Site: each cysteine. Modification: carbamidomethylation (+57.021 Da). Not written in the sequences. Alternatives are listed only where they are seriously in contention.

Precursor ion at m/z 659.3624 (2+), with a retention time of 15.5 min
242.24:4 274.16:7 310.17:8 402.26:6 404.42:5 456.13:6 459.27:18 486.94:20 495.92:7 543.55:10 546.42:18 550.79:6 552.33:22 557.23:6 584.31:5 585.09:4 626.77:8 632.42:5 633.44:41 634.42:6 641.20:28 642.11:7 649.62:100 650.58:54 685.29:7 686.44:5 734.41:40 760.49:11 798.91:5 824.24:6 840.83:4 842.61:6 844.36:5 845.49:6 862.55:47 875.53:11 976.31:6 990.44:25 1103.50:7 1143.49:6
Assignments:
  274.16 y2
  402.26 y3
  459.27 y4
  546.42 y5
  633.44 y6
  734.41 y7
  862.55 y8
  990.44 y9
  495.92 y9^2
  1103.50 y10
  552.33 y10^2
  456.13 b4
  584.31 b5
  685.29 b6
  1143.49 b11
  844.36 y8-H2O
  845.49 y8-NH3
  486.94 y9-H2O^2
  543.55 y10-H2O^2
  310.17 b3-H2O
  842.61 b8-NH3
  634.42 y6 M+1
Match: ITIQQTSSGQVR [99%]
Molecular formula: C54H96N18O20
Precursor mass error: +4.1 ppm
Share of listed intensity explained: 54%
Cleavages seen: 10 of 11
Precursor neutral mass: 1316.710 Da

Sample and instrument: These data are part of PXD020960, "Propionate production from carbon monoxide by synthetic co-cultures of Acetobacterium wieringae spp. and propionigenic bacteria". Organisms in this study: Acetobacterium wieringae and Anaerotignum neopropionicum DSM 3847. The enzyme used for digestion was trypsin. Instrument: LTQ Orbitrap (fragmentation by CID). Expect fragment mass errors of up to 0.5 m/z.